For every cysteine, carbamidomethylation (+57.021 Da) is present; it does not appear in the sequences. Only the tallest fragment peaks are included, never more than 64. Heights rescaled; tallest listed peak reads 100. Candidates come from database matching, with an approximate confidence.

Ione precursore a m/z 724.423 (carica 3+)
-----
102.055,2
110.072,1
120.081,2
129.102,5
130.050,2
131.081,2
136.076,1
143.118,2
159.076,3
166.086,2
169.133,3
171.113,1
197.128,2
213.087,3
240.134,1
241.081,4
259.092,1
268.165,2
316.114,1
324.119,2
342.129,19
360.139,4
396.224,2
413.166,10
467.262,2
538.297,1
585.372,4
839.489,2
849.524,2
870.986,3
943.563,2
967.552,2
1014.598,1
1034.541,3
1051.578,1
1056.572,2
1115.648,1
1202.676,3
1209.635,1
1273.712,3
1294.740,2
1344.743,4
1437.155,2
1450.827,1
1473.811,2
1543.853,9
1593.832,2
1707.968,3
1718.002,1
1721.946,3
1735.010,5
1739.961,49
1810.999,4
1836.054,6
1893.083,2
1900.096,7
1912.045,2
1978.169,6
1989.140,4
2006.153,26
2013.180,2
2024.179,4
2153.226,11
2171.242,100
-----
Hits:
* SALPRWKQQNIKKEKGLF 99%
Elemental formula: C100H163N29O25
Theoretical neutral mass: 2170.2375 Da
Bond coverage: 11 of 17
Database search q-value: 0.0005
Protein's organism: Mus musculus
Measured neutral mass: 2170.247 Da
Residues the ladder does not order: S1-A2, P4-K7, Q9-N10, K13-E14
Annotated peaks: imm. E at 102.055, imm. F at 120.081, a2 at 131.081, b2 at 159.076, y1 at 166.086, b7 at 839.489, y7 at 849.524, b8 at 967.552, b10 at 1209.635, b12 at 1450.827, b14 at 1707.968, b15 at 1836.054, b16 at 1893.083, y15 at 1900.096, a17 at 1978.169, b17-NH3 at 1989.140, b17 at 2006.153, y16 at 2013.180, parent at 2171.242

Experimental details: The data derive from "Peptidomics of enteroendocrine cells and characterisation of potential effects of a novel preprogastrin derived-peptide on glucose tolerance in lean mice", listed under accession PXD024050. Species sampled: Mus musculus. The peptides were measured without protease digestion. The mass spectrometer was Q Exactive.